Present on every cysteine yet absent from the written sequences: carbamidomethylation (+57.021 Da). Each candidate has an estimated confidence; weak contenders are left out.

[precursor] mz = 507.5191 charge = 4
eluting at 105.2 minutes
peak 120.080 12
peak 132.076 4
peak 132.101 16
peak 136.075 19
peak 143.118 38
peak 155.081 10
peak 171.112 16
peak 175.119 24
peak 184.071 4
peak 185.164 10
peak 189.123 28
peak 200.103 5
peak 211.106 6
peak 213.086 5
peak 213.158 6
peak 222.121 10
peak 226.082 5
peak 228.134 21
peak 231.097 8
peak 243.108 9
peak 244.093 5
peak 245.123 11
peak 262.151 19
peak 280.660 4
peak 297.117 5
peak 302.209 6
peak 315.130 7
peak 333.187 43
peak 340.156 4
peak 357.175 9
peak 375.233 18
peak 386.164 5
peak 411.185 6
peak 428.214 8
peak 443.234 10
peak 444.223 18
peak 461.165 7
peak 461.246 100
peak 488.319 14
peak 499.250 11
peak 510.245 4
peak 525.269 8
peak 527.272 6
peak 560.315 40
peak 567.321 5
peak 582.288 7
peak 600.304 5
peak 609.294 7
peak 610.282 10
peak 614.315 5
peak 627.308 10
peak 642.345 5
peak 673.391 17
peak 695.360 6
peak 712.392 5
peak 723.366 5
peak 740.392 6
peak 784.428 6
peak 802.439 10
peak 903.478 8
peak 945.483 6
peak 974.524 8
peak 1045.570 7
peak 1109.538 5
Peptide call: LNEAAAGLNQAATELVQASR
Reliability: 99%
Modifications: none
Theoretical neutral mass: 2026.0443 Da
Precursor error: +1.5 ppm
Backbone bonds with an ion: 15 of 19
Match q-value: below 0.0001
Residues whose order the peaks leave open: L1-N2, A6-G7, N9-Q10, A12-T13
What each peak is: 175.12 y1, 262.15 y2, 333.19 y3, 461.25 y4, 560.32 y5, 280.66 y5 2+, 673.39 y6, 802.44 y7, 974.52 y9, 1045.57 y10, 228.13 b2, 357.18 b3, 428.21 b4, 499.25 b5, 627.31 b7, 740.39 b8, 245.12 y2-NH3, 443.23 y4-H2O, 444.22 y4-NH3, 222.12 y4-H2O 2+, 784.43 y7-H2O, 211.11 b2-NH3, 411.19 b4-NH3, 609.29 b7-H2O, 610.28 b7-NH3, 723.37 b8-NH3, 712.39 a8, 143.12 int GL-CO, 171.11 int GL, 185.16 int LV-CO, 200.10 int QA, 213.09 int TE-H2O, 213.16 int LV, 226.08 int NE-H2O, 231.10 int TE, 243.11 int NQ, 244.09 int NE, 297.12 int NEA-H2O, 315.13 int NEA, 386.16 int NEAA

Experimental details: The sample analysed here came from Homo sapiens. The sample: material: L-PRF conditioned medium; extract: conditioned medium, 3 kDa ultrafiltration. Digestion enzyme: trypsin. These are HCD spectra acquired on LTQ Orbitrap Elite.